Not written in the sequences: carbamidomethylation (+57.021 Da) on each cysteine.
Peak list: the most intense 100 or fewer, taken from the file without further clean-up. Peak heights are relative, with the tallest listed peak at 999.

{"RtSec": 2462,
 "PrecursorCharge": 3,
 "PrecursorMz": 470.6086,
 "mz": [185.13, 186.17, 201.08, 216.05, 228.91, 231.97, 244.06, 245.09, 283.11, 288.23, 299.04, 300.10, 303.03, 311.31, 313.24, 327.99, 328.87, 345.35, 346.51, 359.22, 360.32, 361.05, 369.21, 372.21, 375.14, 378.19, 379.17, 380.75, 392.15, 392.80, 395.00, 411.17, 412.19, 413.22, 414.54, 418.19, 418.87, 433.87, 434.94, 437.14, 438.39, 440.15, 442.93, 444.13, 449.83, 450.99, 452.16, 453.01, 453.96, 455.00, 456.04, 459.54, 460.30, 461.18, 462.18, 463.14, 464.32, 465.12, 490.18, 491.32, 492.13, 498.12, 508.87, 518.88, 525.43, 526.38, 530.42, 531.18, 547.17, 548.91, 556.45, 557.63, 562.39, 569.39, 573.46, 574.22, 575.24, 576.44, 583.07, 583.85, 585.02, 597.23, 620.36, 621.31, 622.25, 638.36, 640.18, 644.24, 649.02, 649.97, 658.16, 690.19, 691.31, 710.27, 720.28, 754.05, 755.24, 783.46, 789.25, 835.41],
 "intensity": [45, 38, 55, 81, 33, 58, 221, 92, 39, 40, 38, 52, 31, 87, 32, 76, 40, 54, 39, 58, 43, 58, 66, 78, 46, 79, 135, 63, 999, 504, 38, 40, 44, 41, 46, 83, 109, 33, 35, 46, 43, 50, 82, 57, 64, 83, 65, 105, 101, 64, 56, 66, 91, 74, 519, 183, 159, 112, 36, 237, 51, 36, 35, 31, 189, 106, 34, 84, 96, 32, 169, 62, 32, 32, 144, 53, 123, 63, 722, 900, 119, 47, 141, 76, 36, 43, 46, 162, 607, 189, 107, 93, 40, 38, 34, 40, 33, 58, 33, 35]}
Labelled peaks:
375.14: y(3) +SLR
462.18: y(4) +S
575.24: y(5) +I
690.19: y(6) +D
556.45: y(10)++
620.36: y(11)++ +K
649.02: y(12)++ +G
311.31: b(6)++
835.41: b(8) +VD
418.19: b(8)++
379.17: b(4)-NH3
463.14: y(4) isotope
691.31: y(6) isotope
Possible identities: {"IGKPPQVDISSLR": "confident, 99%"}
Modifications: none
Monoisotopic mass: 1408.8038 Da
Error: +0.1 ppm
Explained intensity: 21%
Bonds covered: 8 of 12
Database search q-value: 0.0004
Precursor neutral mass: 1408.804 Da
Residues the ladder does not order: P4-Q6, S11-R13

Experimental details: Enzymatic digestion was performed using trypsin. Fragmentation was carried out by CID. Fragments were measured at unit resolution, so match them within 0.5 m/z.